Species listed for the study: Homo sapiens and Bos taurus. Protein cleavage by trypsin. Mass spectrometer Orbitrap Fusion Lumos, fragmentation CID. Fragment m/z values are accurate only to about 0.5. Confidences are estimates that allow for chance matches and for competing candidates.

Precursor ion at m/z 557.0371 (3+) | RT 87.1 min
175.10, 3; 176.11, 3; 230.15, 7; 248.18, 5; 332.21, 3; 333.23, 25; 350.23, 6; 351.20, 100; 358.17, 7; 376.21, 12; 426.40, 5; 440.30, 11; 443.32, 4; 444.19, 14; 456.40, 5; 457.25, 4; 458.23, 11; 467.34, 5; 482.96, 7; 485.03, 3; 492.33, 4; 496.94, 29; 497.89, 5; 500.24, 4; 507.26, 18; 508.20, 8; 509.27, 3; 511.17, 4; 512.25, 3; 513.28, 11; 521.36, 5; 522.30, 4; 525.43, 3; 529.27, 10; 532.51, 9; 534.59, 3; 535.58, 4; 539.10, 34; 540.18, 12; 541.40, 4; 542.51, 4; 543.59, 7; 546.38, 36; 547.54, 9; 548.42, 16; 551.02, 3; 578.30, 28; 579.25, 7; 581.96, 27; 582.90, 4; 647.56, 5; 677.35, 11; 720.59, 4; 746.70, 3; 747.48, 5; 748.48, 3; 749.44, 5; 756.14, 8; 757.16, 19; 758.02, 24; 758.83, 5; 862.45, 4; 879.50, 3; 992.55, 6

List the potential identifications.
#1 [+229.1629]-LRPLGLLVAMK[+229.1629] [near certain]

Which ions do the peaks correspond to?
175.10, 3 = unassigned; 176.11, 3 = unassigned; 230.15, 7 = unassigned; 248.18, 5 = unassigned; 332.21, 3 = unassigned; 333.23, 25 = unassigned; 350.23, 6 = unassigned; 351.20, 100 = unassigned; 358.17, 7 = y1-18; 376.21, 12 = y1; 426.40, 5 = unassigned; 440.30, 11 = b6^2; 443.32, 4 = unassigned; 444.19, 14 = unassigned; 456.40, 5 = unassigned; 457.25, 4 = unassigned; 458.23, 11 = unassigned; 467.34, 5 = unassigned; 482.96, 7 = unassigned; 485.03, 3 = unassigned; 492.33, 4 = unassigned; 496.94, 29 = b7^2; 497.89, 5 = unassigned; 500.24, 4 = unassigned; 507.26, 18 = y2; 508.20, 8 = y2 13C; 509.27, 3 = unassigned; 511.17, 4 = unassigned; 512.25, 3 = unassigned; 513.28, 11 = unassigned; 521.36, 5 = unassigned; 522.30, 4 = unassigned; 525.43, 3 = unassigned; 529.27, 10 = unassigned; 532.51, 9 = unassigned; 534.59, 3 = unassigned; 535.58, 4 = unassigned; 539.10, 34 = unassigned; 540.18, 12 = unassigned; 541.40, 4 = unassigned; 542.51, 4 = unassigned; 543.59, 7 = unassigned; 546.38, 36 = b8^2; 547.54, 9 = unassigned; 548.42, 16 = unassigned; 551.02, 3 = unassigned; 578.30, 28 = y3; 579.25, 7 = unassigned; 581.96, 27 = b9^2; 582.90, 4 = unassigned; 647.56, 5 = b10^2; 677.35, 11 = y4; 720.59, 4 = unassigned; 746.70, 3 = unassigned; 747.48, 5 = unassigned; 748.48, 3 = unassigned; 749.44, 5 = unassigned; 756.14, 8 = unassigned; 757.16, 19 = unassigned; 758.02, 24 = unassigned; 758.83, 5 = unassigned; 862.45, 4 = unassigned; 879.50, 3 = b6; 992.55, 6 = b7

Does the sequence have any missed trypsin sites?
Count: 0.

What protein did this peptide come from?
CD320 antigen (CD320, Q9NPF0, Homo sapiens), residues 259 to 269.